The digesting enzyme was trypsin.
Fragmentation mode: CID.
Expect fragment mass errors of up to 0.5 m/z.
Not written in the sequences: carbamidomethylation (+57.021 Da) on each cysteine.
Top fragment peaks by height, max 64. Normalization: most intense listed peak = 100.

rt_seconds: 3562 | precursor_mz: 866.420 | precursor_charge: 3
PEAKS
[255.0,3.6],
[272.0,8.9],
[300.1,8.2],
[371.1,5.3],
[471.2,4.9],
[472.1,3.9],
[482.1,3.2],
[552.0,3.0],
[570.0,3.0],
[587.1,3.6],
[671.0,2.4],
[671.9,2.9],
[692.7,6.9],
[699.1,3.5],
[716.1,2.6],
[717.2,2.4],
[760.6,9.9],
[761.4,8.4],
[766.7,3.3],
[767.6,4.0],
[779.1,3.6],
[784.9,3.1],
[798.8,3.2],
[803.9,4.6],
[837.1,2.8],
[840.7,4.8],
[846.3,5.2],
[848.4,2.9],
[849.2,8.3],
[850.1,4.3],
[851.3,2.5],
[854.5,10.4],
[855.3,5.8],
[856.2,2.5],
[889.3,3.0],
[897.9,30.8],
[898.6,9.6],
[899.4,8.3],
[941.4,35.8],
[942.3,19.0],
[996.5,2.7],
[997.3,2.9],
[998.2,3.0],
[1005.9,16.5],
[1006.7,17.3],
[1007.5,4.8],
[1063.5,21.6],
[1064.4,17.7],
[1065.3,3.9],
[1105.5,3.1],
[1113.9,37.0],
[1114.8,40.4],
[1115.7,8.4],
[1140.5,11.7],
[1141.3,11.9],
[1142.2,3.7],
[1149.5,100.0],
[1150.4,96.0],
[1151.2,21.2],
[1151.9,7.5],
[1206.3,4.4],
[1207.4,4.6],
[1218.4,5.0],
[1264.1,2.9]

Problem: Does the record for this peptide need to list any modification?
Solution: No, there is none to report.

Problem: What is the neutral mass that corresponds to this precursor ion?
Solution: Subtract 1.00728 from the m/z and multiply the result by 3: 2596.238 Da.

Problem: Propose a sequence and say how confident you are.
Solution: WLATDESPYTLQAEVNHCPPIR
Probability: 99%

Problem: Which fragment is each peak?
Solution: 1149.5 -> y20++, 1113.9 -> y19++, 941.4 -> y16++, 897.9 -> y15++, 1063.5 -> b9+ or y18++, 1005.9 -> y17++, 1140.5 -> y20-H2O++, 272.0 -> a2+, 849.2 -> y14++, 300.1 -> b2+, 371.1 -> b3+, 1206.3 -> y21++

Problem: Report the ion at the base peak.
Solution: Peak m/z 1149.5 -> y20++: the last 20 residues (ATDESPYTLQAEVNHCPPIR), charge 2+.

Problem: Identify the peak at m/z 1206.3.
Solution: The ion y21++ gives the peak at m/z 1206.3; it corresponds to the last 21 residues (LATDESPYTLQAEVNHCPPIR), charge 2+.